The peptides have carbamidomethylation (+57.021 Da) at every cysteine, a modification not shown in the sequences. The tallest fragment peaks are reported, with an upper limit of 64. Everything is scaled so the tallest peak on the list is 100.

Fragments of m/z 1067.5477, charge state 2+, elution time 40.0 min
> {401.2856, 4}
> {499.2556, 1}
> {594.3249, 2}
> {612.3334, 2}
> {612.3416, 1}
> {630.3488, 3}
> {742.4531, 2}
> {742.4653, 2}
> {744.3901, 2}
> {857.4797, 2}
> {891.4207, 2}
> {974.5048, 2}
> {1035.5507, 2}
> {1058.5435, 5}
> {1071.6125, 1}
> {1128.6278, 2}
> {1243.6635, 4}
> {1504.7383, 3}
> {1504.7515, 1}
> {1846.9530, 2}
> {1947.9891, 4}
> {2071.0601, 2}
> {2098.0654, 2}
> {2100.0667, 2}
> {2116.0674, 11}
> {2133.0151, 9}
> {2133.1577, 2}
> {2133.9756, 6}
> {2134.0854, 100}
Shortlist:
1. VSTGATLNM(ox)N(deam)GTLDNQVIIR	high, 99%
Elemental formula: C88H152N26O33S; Calculated mass: 2133.0736 Da; Precursor error: +3.4 ppm; Backbone bonds with an ion: 10 of 19; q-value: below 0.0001; From protein: Right-handed parallel beta-helix repeat-containing protein (D1632_18045, A0A3M7L648); Position in protein: 203-222; Observed mass: 2133.081 Da; Residues whose order the peaks leave open: V1-S2, G4-L7, T12-L13, N15-V17, I18-R20
Annotation:
401.2856	y3
499.2556	b6-H2O
612.3334	b7-H2O
630.3488	b7
742.4531	y6
744.3901	b8
857.4797	y7
891.4207	b9
974.5048	y18²⁺
1058.5435	precursor-H2O²⁺
1071.6125	y9
1128.6278	y10
1243.6635	y11
1504.7383	y13
1846.9530	y17
1947.9891	y18
2134.0854	precursor

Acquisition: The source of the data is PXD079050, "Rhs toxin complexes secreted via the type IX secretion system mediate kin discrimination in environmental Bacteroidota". Derived from Chryseobacterium nematophagum. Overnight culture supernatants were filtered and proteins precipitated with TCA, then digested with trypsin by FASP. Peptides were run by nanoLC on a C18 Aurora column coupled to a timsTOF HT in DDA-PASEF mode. Sample conditions: material: culture supernatant (secreted proteins); genotype: wild type; time: overnight culture; extract: TCA precipitation. Enzyme used for proteolysis: trypsin. The peptides were measured on timsTOF HT.